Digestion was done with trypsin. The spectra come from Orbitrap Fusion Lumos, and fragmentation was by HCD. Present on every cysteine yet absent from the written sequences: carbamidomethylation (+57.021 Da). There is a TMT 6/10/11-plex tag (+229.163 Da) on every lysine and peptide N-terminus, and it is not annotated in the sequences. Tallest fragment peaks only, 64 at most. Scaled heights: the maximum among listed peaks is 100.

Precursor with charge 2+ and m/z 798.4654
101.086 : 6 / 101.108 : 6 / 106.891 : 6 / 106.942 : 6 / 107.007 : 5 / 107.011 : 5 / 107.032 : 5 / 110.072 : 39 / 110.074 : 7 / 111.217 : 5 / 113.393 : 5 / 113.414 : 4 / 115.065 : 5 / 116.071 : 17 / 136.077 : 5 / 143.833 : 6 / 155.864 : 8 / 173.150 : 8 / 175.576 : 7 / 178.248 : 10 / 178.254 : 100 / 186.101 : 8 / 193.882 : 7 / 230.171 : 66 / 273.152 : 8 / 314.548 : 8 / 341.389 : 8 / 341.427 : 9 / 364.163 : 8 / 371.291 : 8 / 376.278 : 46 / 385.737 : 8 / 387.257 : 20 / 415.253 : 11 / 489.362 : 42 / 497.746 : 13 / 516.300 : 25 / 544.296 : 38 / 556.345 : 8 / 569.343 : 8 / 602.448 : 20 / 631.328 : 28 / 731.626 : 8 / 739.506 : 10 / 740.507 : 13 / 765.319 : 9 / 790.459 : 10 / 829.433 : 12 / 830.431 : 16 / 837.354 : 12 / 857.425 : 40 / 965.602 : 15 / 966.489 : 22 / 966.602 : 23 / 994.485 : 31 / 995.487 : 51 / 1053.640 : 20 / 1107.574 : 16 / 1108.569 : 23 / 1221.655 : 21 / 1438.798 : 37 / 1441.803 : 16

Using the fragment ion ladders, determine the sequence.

Neutral precursor mass: 1594.916 Da, from m/z 798.4654 at charge 2+.

y ions in order from the C-terminus, measured from water plus a proton (19.018):
y1 376.278: +357.260 = K(+229.16)
y2 489.362: +113.084 = L/I
y3 602.448: +113.086 = L/I
y4 739.506: +137.058 = H
y6 965.602: +226.096 = possibly E + P
Mass difference, last y ion to MH+: 630.32 = a stretch that the mass alone does not identify

From a start of one proton (1.007), the b ions read from the N-terminal end:
b2 415.253: +414.246 = possibly A + N, or G + Q, after taking off the terminal +229.16
b3 544.296: +129.043 = E
b4 631.328: +87.032 = S
b6 857.425: +226.097 = possibly E + P
b7 994.485: +137.060 = H
b8 1107.574: +113.089 = L/I
Delta mass, final b ion to full peptide (MH+ minus water): 470.34 = possibly K(+229.16) + L/I

Combined: <414.246>ES<226.097>HLLK. These steps give only the mass of each gap. I and L are not distinguished.

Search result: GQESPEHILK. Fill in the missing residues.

[+229.1629]-GQ accounts for the 414.246 gap (calc. 414.243).
PE accounts for the 226.097 gap (calc. 226.095).
Peptide mass: 1594.908 Da (calculated).

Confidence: 99%
Peak annotations:
376.278,y1
489.362,y2
602.448,y3
739.506,y4
965.602,y6
415.253,b2
544.296,b3
631.328,b4
857.425,b6
994.485,b7
497.746,b7++
1107.574,b8
387.257,a2
516.300,a3
829.433,a6
966.489,a7
364.163,internal PEH
110.072,immonium H
230.171,intact tag
1108.569,b8 13C